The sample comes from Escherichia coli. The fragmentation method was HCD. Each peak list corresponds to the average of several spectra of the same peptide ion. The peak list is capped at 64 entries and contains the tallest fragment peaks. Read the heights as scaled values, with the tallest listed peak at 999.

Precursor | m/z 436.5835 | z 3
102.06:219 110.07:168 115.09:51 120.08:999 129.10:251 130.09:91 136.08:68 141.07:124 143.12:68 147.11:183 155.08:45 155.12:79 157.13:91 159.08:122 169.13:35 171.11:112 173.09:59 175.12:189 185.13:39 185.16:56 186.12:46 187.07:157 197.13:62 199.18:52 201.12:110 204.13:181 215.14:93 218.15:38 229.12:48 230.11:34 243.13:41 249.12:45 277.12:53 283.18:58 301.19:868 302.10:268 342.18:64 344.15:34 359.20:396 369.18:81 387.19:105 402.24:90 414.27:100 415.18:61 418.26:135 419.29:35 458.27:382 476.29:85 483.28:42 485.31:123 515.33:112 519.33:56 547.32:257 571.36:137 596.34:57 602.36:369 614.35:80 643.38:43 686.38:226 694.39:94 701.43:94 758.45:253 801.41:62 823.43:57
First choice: KLYAAFEALPGK
Confidence: 99%
Backbone bonds with an ion: 8 of 11
Protein's organism: Escherichia coli
Order not fixed by the main ion series: K1-A4
Ions assigned:
ion	m/z
imm. E	102.06
imm. F	120.08
y1-H2O	129.10
y1-NH3	130.09
imm. Y	136.08
y1	147.11
internal PG	155.08
internal AL-CO	157.13
internal AL	185.13
y2-H2O	186.12
y2	204.13
internal FE-CO	249.12
internal FE	277.12
y3-H2O	283.18
y3	301.19
y4	414.27
b4-H2O	458.27
b4	476.29
y5	485.31
a5	519.33
b5	547.32
y6-H2O	596.34
y6	614.35
b6	694.39
b7	823.43